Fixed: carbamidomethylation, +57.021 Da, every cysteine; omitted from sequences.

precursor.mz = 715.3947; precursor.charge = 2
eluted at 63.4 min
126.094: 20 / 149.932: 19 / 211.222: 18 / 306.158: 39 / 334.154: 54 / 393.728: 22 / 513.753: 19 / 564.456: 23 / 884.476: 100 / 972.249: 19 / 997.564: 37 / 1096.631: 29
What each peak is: y8 at 884.476 | y9 at 997.564 | y10 at 1096.631 | b2 at 334.154 | a2 at 306.158
Proposed peptide: WFVLPIEVAEAR
Probability correct: 90%
Modifications: none
Formula: C69H104N16O17
Backbone bonds with an ion: 3 of 11
Protein match: Aminotran_5 domain-containing protein (CELE_Y71H2B.5, Q9N4F1)
Location: 586-597
Precursor neutral mass: 1428.775 Da

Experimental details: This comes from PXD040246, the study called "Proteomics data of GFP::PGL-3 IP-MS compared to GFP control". Sample source (organism): Caenorhabditis elegans. The sample: material: embryos; treatment: heat stress (26 °C); extract: GFP-Trap immunoprecipitation. The enzyme used for digestion was trypsin. Which instrument and fragmentation? Orbitrap Exploris 480 and HCD.